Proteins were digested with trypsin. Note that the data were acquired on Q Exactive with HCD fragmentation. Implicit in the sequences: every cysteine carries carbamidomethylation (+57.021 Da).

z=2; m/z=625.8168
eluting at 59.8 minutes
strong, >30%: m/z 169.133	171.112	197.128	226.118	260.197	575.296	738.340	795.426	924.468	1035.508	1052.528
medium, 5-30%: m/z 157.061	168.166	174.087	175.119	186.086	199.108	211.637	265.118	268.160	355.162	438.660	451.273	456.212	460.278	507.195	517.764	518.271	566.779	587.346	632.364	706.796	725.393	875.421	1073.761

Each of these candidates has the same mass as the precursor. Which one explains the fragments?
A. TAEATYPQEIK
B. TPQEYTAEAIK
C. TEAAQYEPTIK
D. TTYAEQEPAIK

Answer B: TPQEYTAEAIK. Matched ions (b and y): 2 for A, 9 for B, 3 for C and 2 for D.

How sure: 99%
Peak annotations: 260.197 [y2 +IK]; 460.278 [y4 +EA]; 632.364 [y6 +TA]; 795.426 [y7 +Y]; 924.468 [y8 +E]; 1052.528 [y9 +Q]; 575.296 [y10 2+ +P]; 199.108 [b2 +TP]; 456.212 [b4 +QE]; 1035.508 [y9-NH3]; 517.764 [y9-H2O 2+]; 566.779 [y10-NH3 2+]; 171.112 [a2]; 226.118 [internal PQ]; 265.118 [internal YT]; 355.162 [internal PQE]